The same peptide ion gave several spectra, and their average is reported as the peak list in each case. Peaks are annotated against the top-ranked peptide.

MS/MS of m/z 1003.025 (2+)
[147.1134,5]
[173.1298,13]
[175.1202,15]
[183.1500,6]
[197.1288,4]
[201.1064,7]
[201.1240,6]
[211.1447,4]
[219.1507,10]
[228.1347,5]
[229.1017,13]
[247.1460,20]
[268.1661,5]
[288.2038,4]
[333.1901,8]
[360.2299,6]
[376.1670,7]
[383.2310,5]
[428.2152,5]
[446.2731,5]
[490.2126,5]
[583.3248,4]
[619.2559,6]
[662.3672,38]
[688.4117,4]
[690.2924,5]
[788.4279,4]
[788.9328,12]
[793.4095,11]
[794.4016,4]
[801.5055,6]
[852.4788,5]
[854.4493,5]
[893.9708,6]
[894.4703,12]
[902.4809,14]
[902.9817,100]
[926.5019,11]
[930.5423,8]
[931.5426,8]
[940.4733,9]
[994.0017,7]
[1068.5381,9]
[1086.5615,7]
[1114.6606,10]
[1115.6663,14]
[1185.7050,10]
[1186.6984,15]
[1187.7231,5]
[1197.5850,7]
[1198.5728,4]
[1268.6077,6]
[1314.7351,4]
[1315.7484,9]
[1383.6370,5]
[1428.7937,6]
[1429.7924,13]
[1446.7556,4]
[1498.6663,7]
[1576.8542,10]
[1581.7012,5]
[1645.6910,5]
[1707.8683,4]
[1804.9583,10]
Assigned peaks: 175.1202 y1, 333.1901 y3, 446.2731 y4, 688.4117 y6, 801.5055 y7, 930.5423 y8, 1114.6606 y10, 1185.7050 y11, 1314.7351 y12, 1429.7924 y13, 1576.8542 y14, 788.9328 y14++, 1707.8683 y15, 854.4493 y15++, 1804.9583 y16, 902.9817 y16++, 201.1240 b2, 893.9708 y16-H2O++, 894.4703 y16-NH3++, 173.1298 a2, 994.0017 p-H2O++, 197.1288 int VP, 201.1064 int PM-CO, 228.1347 int LN, 229.1017 int PM, 376.1670 int PMF, 428.2152 int AELN, 931.5426 y8 M+1
Top hit: TVPMFN(+0.98)EALAELNKIASR
ID confidence: almost certain
Calculated monoisotopic mass: 2004.0350 Da | Matched intensity: 52% | Backbone bonds with an ion: 13 of 17 | Order not fixed by the main ion series: T1-V2, L9-A10, N13-K14, A16-S17

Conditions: Taxonomy: Escherichia coli. Precursor fragmentation: HCD.